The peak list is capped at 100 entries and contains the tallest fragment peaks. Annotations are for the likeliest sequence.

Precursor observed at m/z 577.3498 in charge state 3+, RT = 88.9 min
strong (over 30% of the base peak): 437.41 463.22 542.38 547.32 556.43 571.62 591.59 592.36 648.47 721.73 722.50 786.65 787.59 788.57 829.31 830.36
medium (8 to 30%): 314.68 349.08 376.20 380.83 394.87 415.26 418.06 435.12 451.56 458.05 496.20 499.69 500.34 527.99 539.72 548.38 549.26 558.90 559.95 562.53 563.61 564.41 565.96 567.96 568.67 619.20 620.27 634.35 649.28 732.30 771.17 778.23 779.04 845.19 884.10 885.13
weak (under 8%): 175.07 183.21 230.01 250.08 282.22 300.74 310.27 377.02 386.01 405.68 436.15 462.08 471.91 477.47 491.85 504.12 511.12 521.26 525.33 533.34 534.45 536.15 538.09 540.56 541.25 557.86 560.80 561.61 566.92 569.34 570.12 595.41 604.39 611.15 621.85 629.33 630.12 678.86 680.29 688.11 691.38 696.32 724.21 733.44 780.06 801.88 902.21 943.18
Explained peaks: y1 175.07, b3²⁺ 314.68, b4²⁺ 394.87, y7²⁺ 415.26, y3-NH3 418.06, y3 435.12, y3+i 436.15, y8²⁺ 471.91, b6²⁺ 499.69, b7-H2O²⁺ 547.32, b7²⁺ 556.43, prec-H2O³⁺ 571.62, b8²⁺ 591.59, y5 619.20, y5+i 620.27, b9²⁺ 648.47, b10²⁺ 721.73, y6 732.30, y6+i 733.44, b4-NH3 771.17, b11²⁺ 778.23, y7 829.31, y7+i 830.36
Peptide matches:
#1 [TMT6plex]-LREC[Carbamidomethyl]LPLAIFLR - 99%
Formula: C77[13C]4H137N20[15N]O18S | Calculated monoisotopic mass: 1729.0276 Da | Precursor mass error: -0.0 ppm | Bonds covered: 9 of 11

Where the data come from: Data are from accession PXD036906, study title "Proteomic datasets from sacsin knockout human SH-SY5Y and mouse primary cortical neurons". The biological material was derived from Mus musculus. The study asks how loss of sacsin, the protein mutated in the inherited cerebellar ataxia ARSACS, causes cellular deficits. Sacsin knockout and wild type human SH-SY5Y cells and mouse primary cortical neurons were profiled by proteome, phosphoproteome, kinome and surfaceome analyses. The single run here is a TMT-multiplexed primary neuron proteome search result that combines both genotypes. Proteins were cut into peptides with trypsin. Fragmentation: CID. The fragment scans are low resolution (about ±0.5 m/z).